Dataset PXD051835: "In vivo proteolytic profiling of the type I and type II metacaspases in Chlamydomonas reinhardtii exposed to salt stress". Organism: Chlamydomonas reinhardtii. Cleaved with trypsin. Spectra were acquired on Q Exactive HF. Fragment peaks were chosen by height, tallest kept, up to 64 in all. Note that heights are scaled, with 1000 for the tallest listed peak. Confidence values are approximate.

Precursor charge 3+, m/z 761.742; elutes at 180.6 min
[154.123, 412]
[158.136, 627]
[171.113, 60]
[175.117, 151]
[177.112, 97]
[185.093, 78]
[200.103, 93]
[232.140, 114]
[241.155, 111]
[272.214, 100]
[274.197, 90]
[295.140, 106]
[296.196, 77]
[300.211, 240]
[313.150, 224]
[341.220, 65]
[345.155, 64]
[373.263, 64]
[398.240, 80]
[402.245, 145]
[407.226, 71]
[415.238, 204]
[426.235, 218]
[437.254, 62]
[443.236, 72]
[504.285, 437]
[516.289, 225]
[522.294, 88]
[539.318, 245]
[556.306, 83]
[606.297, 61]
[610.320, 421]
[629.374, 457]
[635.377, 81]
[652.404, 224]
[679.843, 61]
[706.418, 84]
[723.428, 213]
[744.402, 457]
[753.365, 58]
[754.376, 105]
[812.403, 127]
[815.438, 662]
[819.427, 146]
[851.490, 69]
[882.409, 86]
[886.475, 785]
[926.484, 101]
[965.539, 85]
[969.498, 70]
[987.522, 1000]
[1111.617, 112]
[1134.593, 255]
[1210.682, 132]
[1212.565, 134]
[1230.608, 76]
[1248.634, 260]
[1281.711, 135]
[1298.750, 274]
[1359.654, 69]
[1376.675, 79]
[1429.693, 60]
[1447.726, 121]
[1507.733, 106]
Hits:
  [Acetyl]-AAPTNLLLAQNFTAADLNGLGR, 0.99
Modifications: acetylation on the N-terminus
Bonds covered: 14 of 21
Protein: Uncharacterized protein (CHLRE_17g726200v5, A0A2K3CQM5)
Location: 2-23
Taxon: Chlamydomonas reinhardtii
Precursor neutral mass: 2282.204 Da
Order not fixed by the main ion series: A1-A2, P3-L6, A9-Q10, G19-L20
Matched peaks:
[154.123, 412] = ?
[158.136, 627] = ?
[171.113, 60] = internal GL
[175.117, 151] = y1
[177.112, 97] = ?
[185.093, 78] = b2
[200.103, 93] = internal AQ
[232.140, 114] = y2
[241.155, 111] = ?
[272.214, 100] = ?
[274.197, 90] = ?
[295.140, 106] = internal PTN-H2O
[296.196, 77] = ?
[300.211, 240] = ?
[313.150, 224] = internal PTN
[341.220, 65] = internal NLL
[345.155, 64] = ?
[373.263, 64] = ?
[398.240, 80] = internal LNGL
[402.245, 145] = y4
[407.226, 71] = ?
[415.238, 204] = ?
[426.235, 218] = internal PTNL
[437.254, 62] = ?
[443.236, 72] = ?
[504.285, 437] = ?
[516.289, 225] = y5
[522.294, 88] = ?
[539.318, 245] = internal PTNLL
[556.306, 83] = ?
[606.297, 61] = ?
[610.320, 421] = b6
[629.374, 457] = y6
[635.377, 81] = ?
[652.404, 224] = internal PTNLLL
[679.843, 61] = y13-H2O 2+
[706.418, 84] = ?
[723.428, 213] = ?
[744.402, 457] = y7
[753.365, 58] = ?
[754.376, 105] = ?
[812.403, 127] = ?
[815.438, 662] = y8
[819.427, 146] = ?
[851.490, 69] = ?
[882.409, 86] = ?
[886.475, 785] = y9
[926.484, 101] = ?
[965.539, 85] = ?
[969.498, 70] = ?
[987.522, 1000] = y10
[1111.617, 112] = ?
[1134.593, 255] = y11
[1210.682, 132] = ?
[1212.565, 134] = ?
[1230.608, 76] = ?
[1248.634, 260] = y12
[1281.711, 135] = ?
[1298.750, 274] = ?
[1359.654, 69] = y13-NH3
[1376.675, 79] = ?
[1429.693, 60] = ?
[1447.726, 121] = y14
[1507.733, 106] = ?